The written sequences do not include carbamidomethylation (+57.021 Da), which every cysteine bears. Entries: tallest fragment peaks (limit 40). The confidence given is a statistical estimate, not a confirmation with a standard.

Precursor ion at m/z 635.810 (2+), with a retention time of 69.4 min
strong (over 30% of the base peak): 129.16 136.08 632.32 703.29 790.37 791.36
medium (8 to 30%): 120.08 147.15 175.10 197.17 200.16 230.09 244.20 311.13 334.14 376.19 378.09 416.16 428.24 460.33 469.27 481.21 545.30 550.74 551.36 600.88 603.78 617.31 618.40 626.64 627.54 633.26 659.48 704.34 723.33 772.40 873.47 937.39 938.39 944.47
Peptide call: LGYM(ox)SASEQLR, almost certain
Modifications: oxidation on M4 | Formula: C53H87N15O19S | Theoretical neutral mass: 1269.6023 Da | Explained intensity: 57% | Cleavages seen: 8 of 10 | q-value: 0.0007 | Precursor neutral mass: 1269.605 Da
Ion assignments: 136.08 -> immonium Y | 175.10 -> y1 | 334.14 -> b3 | 416.16 -> y3 | 469.27 -> y8^2 | 481.21 -> b4 | 545.30 -> y4 | 550.74 -> y9^2 | 626.64 -> prec-H2O^2 | 632.32 -> y5 | 633.26 -> y5 isotope | 703.29 -> y6 | 704.34 -> y6 isotope | 772.40 -> y7-H2O | 790.37 -> y7 | 791.36 -> y7 isotope | 937.39 -> y8 | 938.39 -> y8 isotope

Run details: The peptides result from digestion with trypsin. Fragmentation was carried out by HCD. Low-resolution MS/MS; allow 0.5 m/z on fragment masses.